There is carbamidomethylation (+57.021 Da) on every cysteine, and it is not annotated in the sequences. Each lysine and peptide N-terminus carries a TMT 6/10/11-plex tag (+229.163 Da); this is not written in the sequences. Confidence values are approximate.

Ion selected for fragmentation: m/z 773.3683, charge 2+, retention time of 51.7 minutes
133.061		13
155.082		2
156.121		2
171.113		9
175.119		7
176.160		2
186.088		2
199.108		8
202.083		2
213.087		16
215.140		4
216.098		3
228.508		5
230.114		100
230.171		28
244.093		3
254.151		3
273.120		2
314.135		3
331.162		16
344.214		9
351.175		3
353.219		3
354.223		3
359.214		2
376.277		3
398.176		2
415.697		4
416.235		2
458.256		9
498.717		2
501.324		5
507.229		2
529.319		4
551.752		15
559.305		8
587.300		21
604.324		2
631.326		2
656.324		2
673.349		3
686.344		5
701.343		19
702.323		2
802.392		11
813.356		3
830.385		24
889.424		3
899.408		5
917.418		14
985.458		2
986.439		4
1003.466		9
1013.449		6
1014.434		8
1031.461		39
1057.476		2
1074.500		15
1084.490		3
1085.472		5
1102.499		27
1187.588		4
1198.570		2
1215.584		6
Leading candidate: NNENESNAITPN (99%)
Elemental formula: C59[13C]4H101N18[15N]O26
Mass error: -3.2 ppm
Intensity explained: 82%
Bonds covered: 11 of 11
Source protein: GTP-binding protein RHO3 (RHO3, Q00245)
Position in protein: 134-145
Measured neutral mass: 1544.722 Da
Cleavage: one end was not made by the enzyme
Stretches of unproven order: none
Fragment matches: y1 = 133.061 | internal TP-CO = 171.113 | internal NA = 186.088 | internal TP = 199.108 | internal SN = 202.083 | y2-NH3 = 213.087 | internal IT = 215.140 | internal NE-CO = 216.098 | y2 = 230.114 | tag ion = 230.171 | internal NE = 244.093 | internal SNA = 273.120 | y3-NH3 = 314.135 | y3 = 331.162 | b1 = 344.214 | b2 = 458.256 | a3 = 559.305 | b3 = 587.300 | a4 = 673.349 | b4 = 701.343 | a5 = 802.392 | b5-NH3 = 813.356 | b5 = 830.385 | a6 = 889.424 | b6-H2O = 899.408 | b6 = 917.418 | a7 = 1003.466 | b7-H2O = 1013.449 | b7-NH3 = 1014.434 | b7 = 1031.461 | a8 = 1074.500 | b8-H2O = 1084.490 | b8-NH3 = 1085.472 | b8 = 1102.499 | a9 = 1187.588 | b9 = 1215.584

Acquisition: Taxon: Saccharomyces cerevisiae. Experimental condition: strain: BY4743 (diploid); material: isolated nuclei. Proteins were digested with trypsin. The mass spectrometer was Q Exactive.